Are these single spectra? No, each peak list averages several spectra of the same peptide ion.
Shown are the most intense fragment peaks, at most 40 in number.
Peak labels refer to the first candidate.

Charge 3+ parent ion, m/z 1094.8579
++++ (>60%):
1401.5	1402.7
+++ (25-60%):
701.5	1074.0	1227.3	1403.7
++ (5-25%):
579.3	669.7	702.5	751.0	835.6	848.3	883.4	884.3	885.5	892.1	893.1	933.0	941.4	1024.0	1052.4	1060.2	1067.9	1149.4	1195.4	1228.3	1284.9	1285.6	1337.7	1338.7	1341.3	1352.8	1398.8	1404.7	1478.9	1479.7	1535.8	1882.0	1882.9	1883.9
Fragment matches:
mz,ion
579.3,y5
1401.5,y13
701.5,y13(2+)
751.0,y14(2+)
1149.4,y21(2+)
1227.3,y23(2+)
1284.9,y24(2+)
1341.3,y25(2+)
1398.8,y26(2+)
1478.9,y27(2+)
1024.0,y28(3+)
892.1,b16(2+)
1882.0,b17
941.4,b17(2+)
1352.8,b25(2+)
883.4,b16-NH3(2+) or b16-H2O(2+)
1402.7,y13 isotope
1882.9,b17 isotope
Best candidate: NVIC[Carbamidomethyl]DIDGVLM[Oxidation]HDNVAVPGAAEFLHGIM[Oxidation]DK (90%)
Modifications: carbamidomethylation on C4, oxidation on M11 and oxidation on M28; Formula: C141H224N38O46S3; Calculated mass: 3281.5519 Da; Bond coverage: 10 of 29; Protein: Ribonucleotide monophosphatase NagD (nagD, P0AF24); Residues: 5-34; Taxon: Escherichia coli

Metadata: The sample analysed here came from Escherichia coli. The technique used to fragment the peptides was CID. Fragment m/z values are accurate only to about 0.5.